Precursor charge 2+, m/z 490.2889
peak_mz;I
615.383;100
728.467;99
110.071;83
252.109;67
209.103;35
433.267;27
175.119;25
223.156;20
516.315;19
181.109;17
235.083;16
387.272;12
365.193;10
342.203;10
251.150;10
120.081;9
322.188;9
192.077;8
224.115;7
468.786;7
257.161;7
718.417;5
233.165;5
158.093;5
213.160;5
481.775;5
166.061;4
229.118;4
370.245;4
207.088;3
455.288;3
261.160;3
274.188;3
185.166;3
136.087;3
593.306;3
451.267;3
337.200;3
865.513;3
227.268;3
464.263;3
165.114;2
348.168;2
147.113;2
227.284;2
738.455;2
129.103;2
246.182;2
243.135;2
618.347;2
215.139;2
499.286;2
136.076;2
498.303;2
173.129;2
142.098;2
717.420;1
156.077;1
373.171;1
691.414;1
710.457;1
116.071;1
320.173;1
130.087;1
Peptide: [Carbamyl]-AHIVELVR
Probability correct: 0.85
Other candidates: another sequence or form - 0.15
Elemental formula: C43H74N14O12 | Error: +2.2 ppm | Explained intensity: 77% | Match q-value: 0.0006
Identified fragments:
m/z 110.071: H immonium
m/z 158.093: y1-17
m/z 175.119: y1
m/z 185.166: int. IV-28
m/z 213.160: int. IV
m/z 215.139: int. EL-28
m/z 223.156: int. HI-28
m/z 224.115: a2
m/z 229.118: int. VE
m/z 243.135: int. EL
m/z 251.150: int. HI
m/z 252.109: b2
m/z 257.161: y2-17
m/z 274.188: y2
m/z 337.200: a3
m/z 342.203: int. IVE
m/z 365.193: b3
m/z 370.245: y3-17
m/z 387.272: y3
m/z 433.267: y7^2+
m/z 455.288: int. IVEL
m/z 464.263: b4
m/z 481.775: precursor-17^2+
m/z 498.303: y4-18
m/z 499.286: y4-17
m/z 516.315: y4
m/z 593.306: b5
m/z 615.383: y5
m/z 710.457: y6-18
m/z 728.467: y6

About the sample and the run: The digestion used trypsin. Precursor fragmentation: HCD.